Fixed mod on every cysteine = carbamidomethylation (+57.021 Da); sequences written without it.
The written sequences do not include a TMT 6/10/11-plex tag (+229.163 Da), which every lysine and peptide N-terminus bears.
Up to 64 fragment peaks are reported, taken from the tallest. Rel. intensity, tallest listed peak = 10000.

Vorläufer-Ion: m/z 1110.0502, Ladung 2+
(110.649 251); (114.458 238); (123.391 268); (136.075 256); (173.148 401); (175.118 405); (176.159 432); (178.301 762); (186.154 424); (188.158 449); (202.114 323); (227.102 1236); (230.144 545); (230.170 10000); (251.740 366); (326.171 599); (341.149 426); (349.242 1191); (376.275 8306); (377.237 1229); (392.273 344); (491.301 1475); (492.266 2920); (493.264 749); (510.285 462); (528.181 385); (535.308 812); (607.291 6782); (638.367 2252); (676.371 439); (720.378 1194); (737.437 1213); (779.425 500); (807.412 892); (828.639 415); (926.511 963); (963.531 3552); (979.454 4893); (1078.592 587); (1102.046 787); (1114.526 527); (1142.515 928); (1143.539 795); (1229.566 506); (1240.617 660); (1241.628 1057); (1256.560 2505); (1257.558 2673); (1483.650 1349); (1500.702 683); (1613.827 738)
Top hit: FDDLSGDYNPEVFDK
Chance of being right: 99%
Lower-ranked matches: none found
Calculated monoisotopic mass: 2218.0836 Da | Mass error: +1.0 ppm | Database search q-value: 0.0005
Peak assignments: 376.275 = y1 | 491.301 = y2 | 638.367 = y3 | 737.437 = y4 | 963.531 = y6 | 377.237 = b1 | 492.266 = b2 | 607.291 = b3 | 720.378 = b4 | 807.412 = b5 | 979.454 = b7 | 1142.515 = b8 | 1256.560 = b9 | 349.242 = a1 | 1114.526 = a8 | 227.102 = PE internal | 326.171 = PEV internal | 136.075 = immonium Y | 230.170 = whole tag | 1257.558 = b9 isotope

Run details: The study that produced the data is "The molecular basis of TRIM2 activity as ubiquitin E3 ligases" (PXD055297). Species listed for the study: Homo sapiens and Mus musculus. Experimental condition: method: TMT isobaric labelling, high pH reversed-phase fractionation, nanoLC-MS/MS DDA; fraction: fraction 10. The proteins underwent trypsin digestion. The spectra were recorded with HCD fragmentation.